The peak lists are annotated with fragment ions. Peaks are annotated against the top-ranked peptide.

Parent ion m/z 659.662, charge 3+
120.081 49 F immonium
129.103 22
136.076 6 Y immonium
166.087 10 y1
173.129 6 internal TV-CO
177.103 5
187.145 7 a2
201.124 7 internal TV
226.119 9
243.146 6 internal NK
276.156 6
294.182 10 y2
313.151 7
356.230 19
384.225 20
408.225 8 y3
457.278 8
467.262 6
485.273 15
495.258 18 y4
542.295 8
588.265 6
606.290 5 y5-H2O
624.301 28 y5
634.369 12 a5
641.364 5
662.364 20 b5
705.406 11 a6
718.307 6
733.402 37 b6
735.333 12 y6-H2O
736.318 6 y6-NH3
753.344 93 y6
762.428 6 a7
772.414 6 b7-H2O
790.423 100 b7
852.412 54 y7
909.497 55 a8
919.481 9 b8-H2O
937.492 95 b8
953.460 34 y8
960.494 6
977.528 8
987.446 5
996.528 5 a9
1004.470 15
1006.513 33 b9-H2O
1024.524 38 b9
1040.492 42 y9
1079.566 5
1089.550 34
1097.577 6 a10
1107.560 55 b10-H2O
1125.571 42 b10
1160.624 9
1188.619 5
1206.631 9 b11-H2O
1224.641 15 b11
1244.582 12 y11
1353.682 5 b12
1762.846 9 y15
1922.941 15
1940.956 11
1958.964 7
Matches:
- TIRQYAGFSTVEESNKF (prob. 0.99)
Mods: none | Molecular formula: C88H133N23O29 | Bond coverage: 13 of 16 | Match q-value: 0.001 | Species: Homo sapiens | Measured neutral mass: 1975.964 Da | Residues the ladder does not order: T1-I2, R3-Y5

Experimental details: Material from Homo sapiens was analysed. The sample: strain: ECN90 beta-cell line; material: pancreatic beta cells; treatment: interferon-alpha; fraction: odd HPLC fractions pool. These are peptides measured without any protease digest. Tandem mass spectra were obtained on Q Exactive HF.